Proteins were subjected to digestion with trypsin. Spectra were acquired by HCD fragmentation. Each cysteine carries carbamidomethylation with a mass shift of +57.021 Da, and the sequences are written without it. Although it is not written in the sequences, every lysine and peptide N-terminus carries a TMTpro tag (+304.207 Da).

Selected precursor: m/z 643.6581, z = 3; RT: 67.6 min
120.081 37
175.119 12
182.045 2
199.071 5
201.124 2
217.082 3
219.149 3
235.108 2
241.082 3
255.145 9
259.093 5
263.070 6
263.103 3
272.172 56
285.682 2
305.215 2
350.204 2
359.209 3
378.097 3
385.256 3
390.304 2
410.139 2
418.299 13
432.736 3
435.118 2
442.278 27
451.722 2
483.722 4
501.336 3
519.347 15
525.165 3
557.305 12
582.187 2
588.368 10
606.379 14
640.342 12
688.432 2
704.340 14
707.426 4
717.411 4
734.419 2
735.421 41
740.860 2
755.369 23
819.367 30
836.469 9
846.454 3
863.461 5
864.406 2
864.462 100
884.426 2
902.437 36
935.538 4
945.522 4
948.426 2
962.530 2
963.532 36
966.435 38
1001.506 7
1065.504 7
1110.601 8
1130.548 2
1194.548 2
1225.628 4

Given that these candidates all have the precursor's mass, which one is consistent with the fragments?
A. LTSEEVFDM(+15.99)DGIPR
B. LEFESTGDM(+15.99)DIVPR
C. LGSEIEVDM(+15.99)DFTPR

A: LTSEEVFDM(+15.99)DGIPR. Matched b and y ions stand at 19 for A, 3 for B and 3 for C.

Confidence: 99%
Matched peaks:
b5	864.46
y2	272.17
b4	735.42
y8	966.44
immonium F	120.08
b6	963.53
y8-CH4SO	902.44
y7	819.37
y4	442.28
y7-CH4SO	755.37
b2	519.35
b3	606.38
y6	704.34
b1	418.30
y1	175.12
y5	557.31
y6-CH4SO	640.34
b3-H2O	588.37
a5	836.47
y2-NH3	255.15
b7	1110.60
y9-CH4SO	1001.51
y9	1065.50
int. DM(+15.99)	263.07
int. SE-H2O	199.07
int. EE	259.09
b8	1225.63
y8++	483.72
a4	707.43
a6	935.54
b6-H2O	945.52
b4-H2O	717.41
int. EE-H2O	241.08
b5-H2O	846.45
int. FDM(+15.99)D	525.17
y3	385.26
int. SE	217.08
int. DM(+15.99)D	378.10
b2-H2O	501.34
int. FD	263.10
whole tag	305.22
int. FDM(+15.99)	410.14
y10	1194.55
y8-H2O	948.43
a1	390.30
int. DM(+15.99)DG	435.12
y10-CH4SO	1130.55
int. FD-CO	235.11
y8-CH4SO++	451.72